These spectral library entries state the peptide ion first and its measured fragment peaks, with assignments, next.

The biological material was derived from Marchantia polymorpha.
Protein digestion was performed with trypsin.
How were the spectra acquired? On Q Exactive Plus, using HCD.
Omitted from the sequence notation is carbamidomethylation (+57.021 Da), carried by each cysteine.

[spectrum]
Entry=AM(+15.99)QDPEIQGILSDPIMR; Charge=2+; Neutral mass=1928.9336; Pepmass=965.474
516.296   100 y4
1468.782   63 y13
219.080   49 b2
1001.544   49 y9
1129.602   45 y10
831.438   40 y7
462.165   39 b4
138.055   32
202.053   24
718.354   23 y6
801.343   18 b7
734.894   16 y13^2
1242.688   16 y11
398.166   13 b4-64
227.102   12 int PE
347.138   12 b3
175.119   12 y1
244.092   11 int QD
631.323   11 y5
1583.807   10 y14
688.258   10 b6
391.127   10 int M(+15.99)QD
340.186   9 int PEI
1112.579   9 y10-17
468.244   8 int PEIQ
929.402   8 b8
306.159   7 y2
944.521   7 y8
101.071   6 Q immonium
272.171   6
1099.511   5 b10
583.272   5
933.476   5 p-64^2
283.140   5 b3-64
445.136   5 b4-17
155.081   5 b2-64
847.431   5 y15-18^2
342.129   5 int DPE
737.346   5 b7-64
276.101   4 int M(+15.99)Q
Probability: 99%

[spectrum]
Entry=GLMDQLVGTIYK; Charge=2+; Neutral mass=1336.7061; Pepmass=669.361
143.118   100 a2
104.053   100 M immonium
581.328   79 y5
680.396   65 y6
1036.565   50 y9
310.175   49 y2
171.112   47 b2
793.480   43 y7
147.112   26 y1
375.132   23 int MDQ
247.074   23 int MD
921.539   21 y8
1167.604   21 y10
244.092   19 int DQ
120.081   17
129.102   16 y1-18
101.071   16 Q immonium
423.260   15 y3
904.513   15 y8-17
257.131   14
136.075   14 Y immonium
524.308   12 y4
130.086   12 y1-17
357.176   11 int DQL
302.153   9 b3
452.268   9 y8-18^2
417.176   9 b4
488.215   8 int LMDQ
102.055   8
254.150   8 int GTI-18
353.218   7
1019.547   7 y9-17
175.119   7
292.164   7 y2-18
272.159   7 int GTI
219.079   6 int MD-28
563.317   6 y5-18
371.228   6 int LVGT
264.100   6
797.366   6
Probability: 99%

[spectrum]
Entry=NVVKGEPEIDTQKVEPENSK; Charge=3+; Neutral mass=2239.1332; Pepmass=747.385
214.118   100 b2
186.123   88 a2
129.102   73 y1-18
574.282   61 y5
900.434   45 y16^2
807.402   44 y14^2
964.481   42 y17^2
697.325   35
802.392   34 y7
313.186   32 b3
1014.017   31 y18^2
741.710   29 p-17^3
930.488   21 y8
703.324   21 y6
627.348   20 b6
676.349   20 y18^3
228.170   18 int VK
509.245   16
596.276   16
643.326   16 y17^3
234.144   15 y2
853.441   15 b8
580.300   15 y10^2
348.188   13 y3
796.395   12
694.357   11 y12^2
465.746   11 y8^2
1081.548   11 b10
102.055   10 E immonium
833.936   10 b15^2
147.113   10 y1
741.383   9 p-18^3
136.076   9
1274.628   9 y11
685.316   9 y6-18
557.259   9 y5-17
769.406   9 b14^2
227.102   8 int EP
966.533   8
169.097   8
Probability: 99%

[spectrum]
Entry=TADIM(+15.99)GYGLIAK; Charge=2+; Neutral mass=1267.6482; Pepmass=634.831
288.118   100 b3
145.097   77 a2
721.424   70 y7
868.458   57 y8
173.092   54 b2
159.091   44
853.403   44
782.366   43
804.460   32 y8-64
201.123   31 y2-17
218.150   30 y2
1096.564   28 y10
147.113   22 y1
501.339   20 y5
1032.571   20 y10-64
669.280   19
825.443   18
230.112   17
230.077   16
373.208   16 a4
199.180   16
331.233   14 y3
981.545   14 y9
425.212   13
824.439   13
540.243   12
129.102   11 y1-18
329.181   11
434.734   10 y8^2
416.154   10
1039.472   10
130.087   9 y1-17
229.118   9 int DI
917.544   8 y9-64
401.203   8 b4
491.274   8 y9^2
175.119   8
664.404   8 y6
376.152   8 int DIM(+15.99)
402.735   7 y8-64^2
Probability: 99%

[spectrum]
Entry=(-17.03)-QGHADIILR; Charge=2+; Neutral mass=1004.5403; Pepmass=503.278
120.081   100
306.119   99 b3
700.433   93 y6
629.395   75 y5
110.071   74 H immonium
299.061   74
175.118   62 y1
492.182   54 b5
419.249   51 y7^2
278.124   46 a3
514.370   41 y4
401.287   30 y3
167.055   29
147.112   29
494.271   27 p-18^2
310.175   25
129.102   25
377.156   25 b4
605.266   25 b6
415.036   24
143.118   22
288.203   22 y2
191.117   21
349.161   21 a4
136.075   19
280.139   18
130.086   17
242.150   17
115.086   16
102.055   16
171.112   16
262.129   15
780.352   14
157.133   13
344.975   13
718.347   13 b7
239.094   13
359.027   12
271.175   12 y2-17
303.212   12
Probability: 99%